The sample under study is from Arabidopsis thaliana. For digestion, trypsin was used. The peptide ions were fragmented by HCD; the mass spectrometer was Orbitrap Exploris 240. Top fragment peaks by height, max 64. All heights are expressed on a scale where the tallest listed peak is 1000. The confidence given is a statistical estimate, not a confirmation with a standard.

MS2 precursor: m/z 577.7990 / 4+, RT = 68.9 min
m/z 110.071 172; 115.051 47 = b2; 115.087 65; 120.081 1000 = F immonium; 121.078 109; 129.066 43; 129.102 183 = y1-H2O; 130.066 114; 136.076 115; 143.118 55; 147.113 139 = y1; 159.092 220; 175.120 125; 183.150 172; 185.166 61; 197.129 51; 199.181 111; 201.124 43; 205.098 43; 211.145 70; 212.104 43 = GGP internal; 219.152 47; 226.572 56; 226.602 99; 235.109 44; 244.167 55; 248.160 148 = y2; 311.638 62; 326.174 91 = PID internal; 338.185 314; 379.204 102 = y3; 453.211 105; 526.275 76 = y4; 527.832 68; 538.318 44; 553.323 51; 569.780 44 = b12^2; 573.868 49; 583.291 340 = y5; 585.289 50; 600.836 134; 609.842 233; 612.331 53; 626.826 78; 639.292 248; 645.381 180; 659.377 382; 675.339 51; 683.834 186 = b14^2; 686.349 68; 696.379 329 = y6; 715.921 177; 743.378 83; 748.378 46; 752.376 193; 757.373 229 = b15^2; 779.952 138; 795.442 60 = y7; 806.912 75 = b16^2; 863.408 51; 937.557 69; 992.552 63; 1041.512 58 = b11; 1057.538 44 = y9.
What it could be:
1) GGSGGPKEEKNPIDFVLGFMTK (0.99)
Mods: none | Calculated monoisotopic mass: 2307.1569 Da | Precursor mass error: +4.3 ppm | Explained intensity: 40% | Cleavages seen: 12 of 21 | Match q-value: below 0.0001 | Observed mass: 2307.167 Da | Order taken from the database: S3-N11